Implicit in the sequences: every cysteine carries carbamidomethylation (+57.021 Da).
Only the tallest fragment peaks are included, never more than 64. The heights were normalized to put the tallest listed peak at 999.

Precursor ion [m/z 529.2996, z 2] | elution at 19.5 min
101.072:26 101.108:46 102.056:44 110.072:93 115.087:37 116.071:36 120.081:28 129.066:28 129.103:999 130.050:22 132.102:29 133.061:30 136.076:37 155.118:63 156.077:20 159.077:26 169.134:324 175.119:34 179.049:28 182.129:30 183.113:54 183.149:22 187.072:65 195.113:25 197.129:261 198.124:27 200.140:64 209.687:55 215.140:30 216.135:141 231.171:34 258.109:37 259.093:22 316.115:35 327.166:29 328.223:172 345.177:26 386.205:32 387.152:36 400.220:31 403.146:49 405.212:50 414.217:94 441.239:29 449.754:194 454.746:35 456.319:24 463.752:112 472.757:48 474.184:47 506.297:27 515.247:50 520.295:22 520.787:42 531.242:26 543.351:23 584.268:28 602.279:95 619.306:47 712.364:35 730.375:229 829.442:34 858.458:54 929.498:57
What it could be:
1) KAGEESKPVL: 0.99
PTMs: none; Molecular formula: C46H80N12O16; Precursor error: +2.9 ppm; Matched intensity: 36%; Cleavages seen: 8 of 9; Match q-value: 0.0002; Neutral mass: 1056.585 Da
Ion assignments:
101.072 26 unknown
101.108 46 a(1)
102.056 44 imm(E)
110.072 93 unknown
115.087 37 unknown
116.071 36 unknown
120.081 28 unknown
129.066 28 unknown
129.103 999 unknown
130.050 22 unknown
132.102 29 y(1)
133.061 30 unknown
136.076 37 unknown
155.118 63 unknown
156.077 20 unknown
159.077 26 unknown
169.134 324 unknown
175.119 34 unknown
179.049 28 unknown
182.129 30 b(2)-H2O
183.113 54 b(2)-NH3
183.149 22 unknown
187.072 65 unknown
195.113 25 unknown
197.129 261 unknown
198.124 27 unknown
200.140 64 b(2)
209.687 55 unknown
215.140 30 unknown
216.135 141 unknown
231.171 34 y(2)
258.109 37 int. AGE
259.093 22 unknown
316.115 35 int. GEE
327.166 29 int. ESK-H2O
328.223 172 y(3)
345.177 26 int. ESK
386.205 32 b(4)
387.152 36 int. AGEE
400.220 31 unknown
403.146 49 int. GEES
405.212 50 b(8)-H2O++
414.217 94 b(8)++
441.239 29 unknown
449.754 194 unknown
454.746 35 b(9)-H2O++
456.319 24 y(4)
463.752 112 b(9)++
472.757 48 unknown
474.184 47 unknown
506.297 27 unknown
515.247 50 b(5)
520.295 22 parent-H2O++
520.787 42 parent-NH3++
531.242 26 unknown
543.351 23 y(5)
584.268 28 b(6)-H2O
602.279 95 b(6)
619.306 47 unknown
712.364 35 b(7)-H2O
730.375 229 b(7)
829.442 34 unknown
858.458 54 y(8)
929.498 57 y(9)

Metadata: This one is from Macrostomum lignano. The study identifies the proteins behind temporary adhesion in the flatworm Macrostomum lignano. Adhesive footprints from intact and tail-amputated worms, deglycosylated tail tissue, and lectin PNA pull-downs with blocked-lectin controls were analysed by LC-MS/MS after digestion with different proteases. The sample: strain: DV1; material: tail tissue; extract: deglycosylated. Peptides were generated by digestion with Lys-N. Precursors were fragmented using HCD; instrument: Q Exactive.